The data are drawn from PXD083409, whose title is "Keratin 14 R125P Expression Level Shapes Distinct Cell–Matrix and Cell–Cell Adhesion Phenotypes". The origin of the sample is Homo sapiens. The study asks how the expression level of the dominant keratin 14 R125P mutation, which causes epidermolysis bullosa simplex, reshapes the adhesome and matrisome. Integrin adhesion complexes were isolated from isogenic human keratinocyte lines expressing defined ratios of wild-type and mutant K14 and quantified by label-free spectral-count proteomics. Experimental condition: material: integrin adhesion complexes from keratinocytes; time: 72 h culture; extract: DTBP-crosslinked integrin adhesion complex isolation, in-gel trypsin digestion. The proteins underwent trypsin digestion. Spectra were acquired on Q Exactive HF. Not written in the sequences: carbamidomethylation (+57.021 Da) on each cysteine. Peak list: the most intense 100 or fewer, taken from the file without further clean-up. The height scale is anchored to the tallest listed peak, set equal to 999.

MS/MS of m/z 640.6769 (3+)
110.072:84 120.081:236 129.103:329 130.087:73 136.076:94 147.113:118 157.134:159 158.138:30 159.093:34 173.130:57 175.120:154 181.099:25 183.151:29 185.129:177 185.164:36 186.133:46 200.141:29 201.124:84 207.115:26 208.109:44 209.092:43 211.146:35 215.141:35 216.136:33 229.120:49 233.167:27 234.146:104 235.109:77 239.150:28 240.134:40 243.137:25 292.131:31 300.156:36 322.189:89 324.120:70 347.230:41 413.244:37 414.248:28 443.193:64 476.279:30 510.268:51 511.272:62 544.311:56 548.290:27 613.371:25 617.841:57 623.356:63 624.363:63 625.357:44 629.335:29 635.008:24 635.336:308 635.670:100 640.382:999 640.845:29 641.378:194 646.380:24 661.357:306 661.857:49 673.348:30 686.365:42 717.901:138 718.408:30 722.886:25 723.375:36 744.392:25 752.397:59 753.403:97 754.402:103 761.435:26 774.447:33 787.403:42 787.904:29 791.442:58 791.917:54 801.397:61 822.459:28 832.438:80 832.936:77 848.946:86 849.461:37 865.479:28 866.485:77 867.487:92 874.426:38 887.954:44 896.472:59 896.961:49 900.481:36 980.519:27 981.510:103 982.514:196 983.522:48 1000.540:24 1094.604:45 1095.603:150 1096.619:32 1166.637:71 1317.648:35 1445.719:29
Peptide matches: {"KQAFEELRDDLVELSK": 0.99}
Modifications: none
Share of listed intensity explained: 20%
Bonds covered: 8 of 15
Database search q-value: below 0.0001
Source protein: Pumilio homolog 3 (PUM3, Q15397)
Residues: 196-211
Observed mass: 1919.009 Da
Order taken from the database: A3-F4, E5-L11
Labelled peaks:
  120.081 imm. F
  129.103 y1-18
  130.087 y1-17
  147.113 y1
  216.136 y2-18
  234.146 y2
  239.150 b2-18
  240.134 b2-17
  347.230 y3
  476.279 y4
  635.008 precursor-17^3
  673.348 b11^2
  722.886 b12^2
  723.375 y12^2
  787.403 b13^2
  787.904 b13^2+i
  832.438 y14^2
  832.936 y14^2+i
  887.954 y15-17^2
  896.472 y15^2
  900.481 y8-18
  1445.719 y12